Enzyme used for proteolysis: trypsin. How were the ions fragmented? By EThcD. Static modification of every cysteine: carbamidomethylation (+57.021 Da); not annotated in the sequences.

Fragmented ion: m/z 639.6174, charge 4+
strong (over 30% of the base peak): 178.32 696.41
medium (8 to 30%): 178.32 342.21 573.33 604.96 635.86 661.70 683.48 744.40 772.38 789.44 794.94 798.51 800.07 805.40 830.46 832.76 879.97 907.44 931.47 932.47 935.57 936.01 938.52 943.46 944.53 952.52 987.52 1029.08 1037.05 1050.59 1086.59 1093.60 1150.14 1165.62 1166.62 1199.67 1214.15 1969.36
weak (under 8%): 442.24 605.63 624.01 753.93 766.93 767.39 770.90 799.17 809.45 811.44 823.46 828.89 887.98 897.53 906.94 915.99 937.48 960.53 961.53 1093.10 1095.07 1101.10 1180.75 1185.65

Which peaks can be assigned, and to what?
  573.33 y5
  887.98 y16(2+)
  1101.10 y20(2+)
  897.53 z8
  696.41 z13(2+)
  753.93 z14(2+)
  811.44 z15(2+)
  879.97 z16(2+)
  937.48 z17(2+)
  1093.10 z20(2+)
  809.45 z23(3+)
  624.01 b18(3+)
  661.70 b19(3+)
  683.48 c7
  798.51 c8
  935.57 c9
  1050.59 c10
  1165.62 c11
  794.94 c15(2+)
  830.46 c16(2+)
  1029.08 c20(2+)
  1086.59 c21(2+)
  1199.67 c23(2+)
  1093.60 z20(2+) 13C
  1166.62 c11 13C

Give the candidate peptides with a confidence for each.
1) IGALIVVDHDDRPIGALNLGDLLR (0.90)

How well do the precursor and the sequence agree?
Calculated m/z: 639.6131; error: +6.8 ppm.

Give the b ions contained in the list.
b18 and b19.

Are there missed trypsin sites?
None present.